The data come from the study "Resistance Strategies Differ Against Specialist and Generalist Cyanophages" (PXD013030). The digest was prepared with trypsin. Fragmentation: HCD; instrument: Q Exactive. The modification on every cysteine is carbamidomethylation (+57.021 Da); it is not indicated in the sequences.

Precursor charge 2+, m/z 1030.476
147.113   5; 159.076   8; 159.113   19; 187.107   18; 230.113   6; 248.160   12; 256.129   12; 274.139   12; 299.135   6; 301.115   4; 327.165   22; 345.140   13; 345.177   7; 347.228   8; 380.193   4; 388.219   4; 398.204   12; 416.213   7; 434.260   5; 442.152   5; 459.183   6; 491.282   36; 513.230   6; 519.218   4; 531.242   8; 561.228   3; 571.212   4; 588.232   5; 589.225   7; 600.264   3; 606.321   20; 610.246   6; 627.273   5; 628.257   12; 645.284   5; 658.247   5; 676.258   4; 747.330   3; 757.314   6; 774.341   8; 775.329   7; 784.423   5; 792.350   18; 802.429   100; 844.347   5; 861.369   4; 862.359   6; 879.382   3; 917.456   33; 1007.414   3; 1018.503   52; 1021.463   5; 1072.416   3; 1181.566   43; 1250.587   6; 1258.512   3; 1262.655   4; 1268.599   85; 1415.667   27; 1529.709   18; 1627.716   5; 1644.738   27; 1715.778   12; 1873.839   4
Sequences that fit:
1) SVSAADNFSYTDPVDGSVTK (0.99)
Mods: none
Molecular formula: C88H134N22O35
Bond coverage: 16 of 19
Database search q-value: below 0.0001
Residues whose order the peaks leave open: S1-V2, P13-D15
Peak labels:
147.113	y1
159.076	SA internal
159.113	a2
187.107	b2
230.113	SAA internal
248.160	y2
256.129	b3-H2O
274.139	b3
301.115	ADN internal
327.165	b4-H2O
345.140	SAAD internal
345.177	b4
347.228	y3
388.219	a5
398.204	b5-H2O
416.213	b5
434.260	y4
491.282	y5
513.230	b6-H2O
531.242	b6
627.273	b7-H2O
628.257	b7-NH3
645.284	b7
774.341	b8-H2O
775.329	b8-NH3
784.423	y8-H2O
792.350	b8
802.429	y8
861.369	b9-H2O
862.359	b9-NH3
879.382	b9
917.456	y9
1018.503	y10
1021.463	prec-H2O^2
1181.566	y11
1250.587	y12-H2O
1258.512	b12
1268.599	y12
1415.667	y13
1529.709	y14
1627.716	y15-NH3
1644.738	y15
1715.778	y16
1873.839	y18